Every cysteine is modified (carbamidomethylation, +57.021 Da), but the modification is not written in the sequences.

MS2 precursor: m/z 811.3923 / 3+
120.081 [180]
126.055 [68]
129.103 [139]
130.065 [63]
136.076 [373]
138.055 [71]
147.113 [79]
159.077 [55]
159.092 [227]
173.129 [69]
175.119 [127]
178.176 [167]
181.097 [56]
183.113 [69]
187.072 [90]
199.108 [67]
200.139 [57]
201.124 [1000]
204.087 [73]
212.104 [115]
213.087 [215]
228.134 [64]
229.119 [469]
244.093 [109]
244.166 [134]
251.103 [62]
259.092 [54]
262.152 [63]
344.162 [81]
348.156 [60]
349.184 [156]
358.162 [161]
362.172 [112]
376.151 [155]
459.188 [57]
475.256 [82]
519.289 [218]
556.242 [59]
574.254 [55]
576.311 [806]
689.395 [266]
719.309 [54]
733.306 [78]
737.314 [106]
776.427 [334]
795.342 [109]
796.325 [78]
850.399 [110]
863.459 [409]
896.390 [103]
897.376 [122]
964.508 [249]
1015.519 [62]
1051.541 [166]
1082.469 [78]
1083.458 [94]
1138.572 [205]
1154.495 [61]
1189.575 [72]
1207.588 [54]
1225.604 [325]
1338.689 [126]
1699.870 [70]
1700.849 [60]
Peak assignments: y(1) +R = 175.119; y(2) +S = 262.152; y(3) +S = 349.184; y(5) +GI = 519.289; y(6) +G = 576.311; y(7) +I = 689.395; y(8) +S = 776.427; y(9) +S = 863.459; y(10) +T = 964.508; y(11) +S = 1051.541; y(12) +S = 1138.572; y(13) +S = 1225.604; y(14) +L = 1338.689; b(2) +DL = 229.119; b(3) +E = 358.162; b(6) +PDY = 733.306; y(13)-H2O = 1207.588; a(2) = 201.124; internal PT-H2O = 181.097; internal PT = 199.108; internal PD = 213.087; internal IGG = 228.134; internal YPT-H2O = 344.162; internal YPT = 362.172; internal PDY = 376.151; internal PTYL = 475.256; internal PDYPT = 574.254; internal PDYPTY = 737.314; Y immonium = 136.076
Peptide call: DLEPDYPTYLSSSTSSIGGISSR
Reliability: almost certain, 99%
Also possible: nothing close
Modifications: none; Molecular formula: C104H162N26O41; Bonds covered: 16 of 22; Protein's organism: Mus musculus; Precursor neutral mass: 2431.155 Da; Order not shown by the fragments: D1-L2, P4-Y6, P7-Y9, G19-I20

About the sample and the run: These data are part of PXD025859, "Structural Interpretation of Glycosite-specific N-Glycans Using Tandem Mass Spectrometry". The sample: organism: Mus musculus; material: brain; treatment: hexosaminidase. Cleaved with trypsin. MS/MS on Orbitrap Fusion Lumos, fragmentation by HCD.